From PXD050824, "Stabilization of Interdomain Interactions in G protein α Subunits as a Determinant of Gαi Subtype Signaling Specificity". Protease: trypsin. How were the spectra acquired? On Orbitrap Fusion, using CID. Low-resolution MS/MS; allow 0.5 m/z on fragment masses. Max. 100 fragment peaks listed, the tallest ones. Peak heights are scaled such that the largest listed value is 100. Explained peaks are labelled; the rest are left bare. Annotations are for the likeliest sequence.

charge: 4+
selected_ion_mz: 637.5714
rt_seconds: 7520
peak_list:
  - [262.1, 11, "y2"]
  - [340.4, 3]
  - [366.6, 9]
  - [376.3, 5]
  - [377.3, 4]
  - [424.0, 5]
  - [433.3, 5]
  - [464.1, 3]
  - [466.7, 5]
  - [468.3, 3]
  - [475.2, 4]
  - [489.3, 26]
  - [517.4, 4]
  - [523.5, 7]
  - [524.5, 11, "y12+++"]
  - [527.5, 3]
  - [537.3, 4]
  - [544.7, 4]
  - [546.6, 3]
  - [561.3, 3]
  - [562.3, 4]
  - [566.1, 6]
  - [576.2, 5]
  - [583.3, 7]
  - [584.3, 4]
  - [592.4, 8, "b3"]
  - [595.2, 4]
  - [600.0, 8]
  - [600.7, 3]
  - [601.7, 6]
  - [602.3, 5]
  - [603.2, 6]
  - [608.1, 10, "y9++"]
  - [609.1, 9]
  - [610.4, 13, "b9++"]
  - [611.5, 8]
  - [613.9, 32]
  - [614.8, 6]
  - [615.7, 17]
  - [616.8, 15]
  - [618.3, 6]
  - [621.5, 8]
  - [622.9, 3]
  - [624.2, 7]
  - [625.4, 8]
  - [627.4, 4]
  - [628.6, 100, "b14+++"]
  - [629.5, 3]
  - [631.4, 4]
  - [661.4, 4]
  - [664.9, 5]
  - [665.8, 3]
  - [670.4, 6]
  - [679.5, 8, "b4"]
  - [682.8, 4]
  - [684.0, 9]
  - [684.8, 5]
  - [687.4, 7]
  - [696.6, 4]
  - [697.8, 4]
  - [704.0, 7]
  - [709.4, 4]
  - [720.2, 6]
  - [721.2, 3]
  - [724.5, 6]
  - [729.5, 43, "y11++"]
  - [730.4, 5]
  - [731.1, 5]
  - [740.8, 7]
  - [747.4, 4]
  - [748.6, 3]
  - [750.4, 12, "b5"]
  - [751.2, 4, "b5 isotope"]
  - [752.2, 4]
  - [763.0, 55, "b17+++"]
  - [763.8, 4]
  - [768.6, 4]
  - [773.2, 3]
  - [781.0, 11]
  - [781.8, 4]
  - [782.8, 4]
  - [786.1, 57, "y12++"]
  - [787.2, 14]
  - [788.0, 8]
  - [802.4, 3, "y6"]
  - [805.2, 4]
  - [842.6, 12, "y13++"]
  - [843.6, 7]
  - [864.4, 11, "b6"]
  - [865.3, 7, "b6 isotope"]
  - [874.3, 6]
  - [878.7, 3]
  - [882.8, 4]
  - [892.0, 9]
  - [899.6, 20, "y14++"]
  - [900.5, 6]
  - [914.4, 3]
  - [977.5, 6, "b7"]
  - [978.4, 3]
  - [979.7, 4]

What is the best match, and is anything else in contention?
(tmt)-SFQSANIIELLHYHQC(cam)DSR [very strong, 99%]